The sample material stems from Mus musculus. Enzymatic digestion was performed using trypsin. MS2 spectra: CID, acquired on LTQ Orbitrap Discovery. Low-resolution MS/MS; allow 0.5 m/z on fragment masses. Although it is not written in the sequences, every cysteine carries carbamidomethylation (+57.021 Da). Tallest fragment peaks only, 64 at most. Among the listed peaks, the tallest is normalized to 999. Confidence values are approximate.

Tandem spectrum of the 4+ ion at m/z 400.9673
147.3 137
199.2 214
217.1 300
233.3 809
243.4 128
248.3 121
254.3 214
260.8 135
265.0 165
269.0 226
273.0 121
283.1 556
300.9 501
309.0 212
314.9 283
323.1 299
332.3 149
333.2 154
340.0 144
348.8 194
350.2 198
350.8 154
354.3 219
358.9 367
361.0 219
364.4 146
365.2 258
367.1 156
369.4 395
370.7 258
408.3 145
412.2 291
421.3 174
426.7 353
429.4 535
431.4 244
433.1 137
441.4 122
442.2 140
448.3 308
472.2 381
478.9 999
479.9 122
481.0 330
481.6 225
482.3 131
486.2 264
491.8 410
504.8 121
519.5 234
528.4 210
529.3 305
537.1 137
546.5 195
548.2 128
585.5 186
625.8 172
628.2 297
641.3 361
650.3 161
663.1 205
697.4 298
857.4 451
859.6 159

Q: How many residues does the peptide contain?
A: 14 residues in total.

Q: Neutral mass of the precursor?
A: 1599.840 Da, i.e. (m/z − 1.00728) × 4.

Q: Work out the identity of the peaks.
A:
147.3	y1
641.3	y5
857.4	y7
429.4	y7++
478.9	y8++
491.8	y13+++
481.0	b9++
529.3	b5-NH3
528.4	y9++ or b5-H2O

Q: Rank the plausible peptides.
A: KKAAM(ox)VVSEEDHLK
Reliability: 0.95

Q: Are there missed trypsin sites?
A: 2, namely after K1 and K2.